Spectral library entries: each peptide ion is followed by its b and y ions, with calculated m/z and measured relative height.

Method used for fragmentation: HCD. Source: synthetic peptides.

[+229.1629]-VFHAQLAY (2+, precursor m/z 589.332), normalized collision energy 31
182.081 = 2 "y1" / 253.118 = 2 "y2"
329.239 = 2 "b1" / 342.705 = 15 "b4++"
406.734 = 100 "b5++" / 463.276 = 28 "b6++"
476.307 = 7 "b2" / 498.795 = 10 "b7++"
613.366 = 12 "b3" / 684.403 = 19 "b4"
812.462 = 6 "b5"

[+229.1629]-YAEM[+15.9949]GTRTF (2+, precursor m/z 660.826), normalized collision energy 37
166.086 = 17 "y1" / 267.134 = 26 "y2"
393.234 = 51 "b1" / 423.235 = 24 "y3"
464.271 = 41 "b2" / 524.283 = 16 "y4"
581.304 = 28 "y5" / 593.313 = 100 "b3"
728.340 = 5 "y6" / 740.349 = 9 "b4"
797.370 = 6 "b5" / 898.418 = 7 "b6"
928.419 = 11 "y8"

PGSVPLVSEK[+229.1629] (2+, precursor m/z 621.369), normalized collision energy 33
155.081 = 17 "b2" / 242.114 = 65 "b3"
341.182 = 41 "b4" / 376.276 = 19 "y1"
438.235 = 3 "b5" / 451.281 = 27 "y6++"
500.816 = 2 "y7++" / 505.318 = 12 "y2"
551.319 = 3 "b6" / 592.350 = 56 "y3"
650.387 = 2 "b7" / 691.419 = 27 "y4"
804.503 = 8 "y5" / 901.556 = 100 "y6"
1144.677 = 1 "y9"

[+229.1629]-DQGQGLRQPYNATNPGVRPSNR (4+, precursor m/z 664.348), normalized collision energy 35
175.119 = 91 "y1" / 237.127 = 7 "y4++"
289.162 = 5 "y2" / 345.197 = 66 "b1"
364.712 = 3 "y6++" / 393.222 = 19 "y7++"
441.749 = 40 "y8++" / 473.247 = 100 "y4"
492.775 = 59 "b7++" / 498.770 = 7 "y9++"
530.277 = 19 "b3" / 549.294 = 12 "y10++"
556.804 = 69 "b8++" / 584.813 = 16 "y11++"
605.331 = 3 "b9++" / 629.348 = 3 "y5"
641.834 = 24 "y12++" / 658.336 = 29 "b4"
686.862 = 38 "b10++" / 715.357 = 50 "b5"
723.366 = 21 "y13++" / 728.049 = 14 "b18+++"
743.884 = 71 "b11++" / 770.732 = 34 "y21+++"
771.892 = 66 "y14++" / 779.402 = 24 "b12++"
827.425 = 43 "b21+++" / 828.441 = 47 "b6"
829.926 = 19 "b13++" / 835.922 = 10 "y15++"
882.490 = 9 "y8" / 886.948 = 34 "b14++"
996.533 = 3 "y9"

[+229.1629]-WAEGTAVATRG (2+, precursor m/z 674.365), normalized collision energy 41
232.140 = 13 "y2" / 333.188 = 14 "y3"
404.225 = 18 "y4" / 416.250 = 67 "b1"
487.287 = 44 "b2" / 503.294 = 12 "y5"
574.331 = 14 "y6" / 616.329 = 43 "b3"
636.849 = 3 "b10++" / 673.351 = 34 "b4"
675.378 = 33 "y7" / 732.400 = 73 "y8"
774.398 = 73 "b5" / 845.435 = 100 "b6"
861.442 = 24 "y9" / 932.480 = 55 "y10"
944.504 = 24 "b7" / 1015.541 = 8 "b8"
1116.589 = 4 "b9"

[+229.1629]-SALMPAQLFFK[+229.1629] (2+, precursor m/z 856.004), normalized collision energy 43
317.202 = 43 "b1" / 376.276 = 32 "y1"
388.239 = 100 "b2" / 501.323 = 80 "b3"
523.344 = 20 "y2" / 632.364 = 30 "b4"
670.413 = 12 "y3" / 729.417 = 2 "b5"
783.497 = 5 "y4" / 800.454 = 4 "b6"
911.555 = 2 "y5" / 928.512 = 5 "b7"
982.592 = 2 "y6" / 1041.596 = 2 "b8"
1079.645 = 8 "y7" / 1210.686 = 1 "y8"

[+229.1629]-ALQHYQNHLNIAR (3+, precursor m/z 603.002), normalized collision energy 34
175.119 = 40 "y1" / 246.156 = 10 "y2"
301.207 = 10 "b1" / 340.208 = 80 "b4++"
414.291 = 20 "b2" / 421.740 = 30 "b5++"
485.769 = 30 "b6++" / 542.350 = 100 "b3"
542.790 = 20 "b7++" / 564.799 = 20 "y9++"
586.367 = 40 "y5" / 611.320 = 20 "b8++"
667.862 = 20 "b9++" / 679.409 = 50 "b4"
723.426 = 30 "y6" / 816.944 = 10 "b12++"
837.469 = 40 "y7" / 965.528 = 30 "y8"
1128.591 = 10 "y9"

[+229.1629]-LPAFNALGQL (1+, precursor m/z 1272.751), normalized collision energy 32
260.160 = 2 "y2" / 317.182 = 2 "y3"
343.254 = 100 "b1" / 430.266 = 2 "y4"
440.307 = 10 "b2" / 511.344 = 31 "b3"
615.346 = 2 "y6" / 658.413 = 29 "b4"
762.414 = 1 "y7" / 772.456 = 44 "b5"
843.493 = 54 "b6" / 930.504 = 22 "y9"
956.577 = 33 "b7" / 1013.598 = 16 "b8"
1141.657 = 15 "b9"

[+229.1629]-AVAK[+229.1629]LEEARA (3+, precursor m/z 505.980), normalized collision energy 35
246.156 = 21 "y2" / 301.207 = 12 "b1"
317.193 = 63 "y3" / 400.276 = 9 "b2"
414.789 = 23 "b4++" / 446.236 = 8 "y4"
471.331 = 21 "b5++" / 523.314 = 5 "y7++"
535.852 = 51 "b6++" / 558.832 = 9 "y8++"
575.278 = 3 "y5" / 600.374 = 100 "b7++"
608.367 = 17 "y9++" / 635.892 = 20 "b8++"
688.362 = 4 "y6" / 1045.620 = 2 "y7"
1116.657 = 1 "y8"

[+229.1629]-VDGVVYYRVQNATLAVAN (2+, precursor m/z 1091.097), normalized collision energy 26
133.061 = 2 "y1" / 204.098 = 3 "y2"
303.166 = 2 "y3" / 329.239 = 8 "b1"
374.203 = 2 "y4" / 444.266 = 38 "b2"
487.287 = 2 "y5" / 501.287 = 2 "b3"
588.335 = 1 "y6" / 600.355 = 9 "b4"
699.424 = 10 "b5" / 704.893 = 2 "b10++"
761.914 = 2 "b11++" / 797.433 = 4 "b12++"
847.957 = 8 "b13++" / 862.487 = 4 "b6"
904.499 = 24 "b14++" / 940.017 = 53 "b15++"
989.552 = 100 "b16++" / 1025.070 = 77 "b17++"
1156.643 = 1 "y11" / 1319.707 = 1 "y12"
1408.779 = 1 "b10" / 1482.770 = 2 "y13"
1581.838 = 2 "y14" / 1737.928 = 3 "y16"